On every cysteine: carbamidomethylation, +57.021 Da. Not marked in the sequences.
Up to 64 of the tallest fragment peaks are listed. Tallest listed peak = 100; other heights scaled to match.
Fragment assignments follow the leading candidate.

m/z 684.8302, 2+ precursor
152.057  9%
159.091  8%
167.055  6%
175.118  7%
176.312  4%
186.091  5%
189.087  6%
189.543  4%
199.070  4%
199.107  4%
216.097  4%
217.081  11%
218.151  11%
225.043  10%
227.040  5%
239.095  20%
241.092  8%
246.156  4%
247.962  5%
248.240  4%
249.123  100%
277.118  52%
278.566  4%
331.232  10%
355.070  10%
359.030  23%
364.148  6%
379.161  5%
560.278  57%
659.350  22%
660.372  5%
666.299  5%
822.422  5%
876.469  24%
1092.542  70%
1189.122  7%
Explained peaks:
y2	218.151
y3	331.232
y8	876.469
y10	1092.542
b2	277.118
b3	364.148
a2	249.123
internal ES-28	189.087
internal ES-18	199.070
internal ES	217.081
Possible peptides:
1. FESETDTEVIAK | 90%
Calculated mass: 1367.6456 Da
Precursor error: +0.2 ppm
Intensity explained: 54%
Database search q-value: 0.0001
Observed mass: 1367.646 Da
Stretches of unproven order: F1-E2, T5-V9, A11-K12

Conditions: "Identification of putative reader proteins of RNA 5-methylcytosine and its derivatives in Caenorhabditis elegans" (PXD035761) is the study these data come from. The sample was prepared from Caenorhabditis elegans. enzyme=trypsin. Acquisition instrument: Q Exactive. Where isotope peaks gave a fragment's charge, it was converted to its singly charged m/z.